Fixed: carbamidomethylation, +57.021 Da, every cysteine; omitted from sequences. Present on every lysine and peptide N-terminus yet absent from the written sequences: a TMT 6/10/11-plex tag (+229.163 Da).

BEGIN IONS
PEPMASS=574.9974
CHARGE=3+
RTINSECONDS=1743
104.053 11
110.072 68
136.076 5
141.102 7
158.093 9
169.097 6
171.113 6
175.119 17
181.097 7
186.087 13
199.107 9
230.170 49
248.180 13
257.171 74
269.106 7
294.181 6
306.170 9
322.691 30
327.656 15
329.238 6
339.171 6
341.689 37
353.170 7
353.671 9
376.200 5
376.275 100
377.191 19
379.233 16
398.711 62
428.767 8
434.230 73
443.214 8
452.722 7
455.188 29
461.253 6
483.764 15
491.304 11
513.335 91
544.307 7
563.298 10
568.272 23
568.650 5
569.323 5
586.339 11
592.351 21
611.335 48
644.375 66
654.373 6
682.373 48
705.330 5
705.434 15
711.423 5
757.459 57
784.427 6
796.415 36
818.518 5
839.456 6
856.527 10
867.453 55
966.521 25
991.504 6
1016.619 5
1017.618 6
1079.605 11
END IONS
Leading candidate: VAD(-h2o)GGANAVLMHK
Conf.: good, 85%
Other possibilities: other (speculative, 15%)
Mods: dehydration on D3
Chemical formula: C70[13C]8H129N19[15N]2O20S
Mass error: +3.0 ppm
Explained intensity: 63%
Bond coverage: 9 of 12
Protein's organism: Oceanidesulfovibrio marinus
Neutral mass: 1721.970 Da
Residues the ladder does not order: A2-G5
Peaks accounted for: 376.275 -> y1, 513.335 -> y2, 257.171 -> y2++, 644.375 -> y3, 322.691 -> y3++, 757.459 -> y4, 379.233 -> y4++, 856.527 -> y5, 428.767 -> y5++, 329.238 -> b1, 611.335 -> b5, 682.373 -> b6, 796.415 -> b7, 867.453 -> b8, 966.521 -> b9, 1079.605 -> b10, 654.373 -> a6, 839.456 -> a8, 569.323 -> prec-NH3+++, 158.093 -> int(AN-CO), 171.113 -> int(AV), 186.087 -> int(AN), 269.106 -> int(MH), 104.053 -> immonium M, 110.072 -> immonium H, 230.170 -> tag ion

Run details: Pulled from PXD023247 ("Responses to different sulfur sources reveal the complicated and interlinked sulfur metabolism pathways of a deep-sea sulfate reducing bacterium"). Organism(s): Oceanidesulfovibrio marinus. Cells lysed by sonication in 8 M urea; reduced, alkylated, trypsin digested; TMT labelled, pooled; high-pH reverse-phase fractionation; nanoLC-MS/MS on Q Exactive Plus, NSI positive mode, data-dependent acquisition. Experimental condition: run type: fraction series; strain: CS1; material: cells. enzyme=trypsin. The fragmentation method was HCD, and the measurements were made on Q Exactive Plus.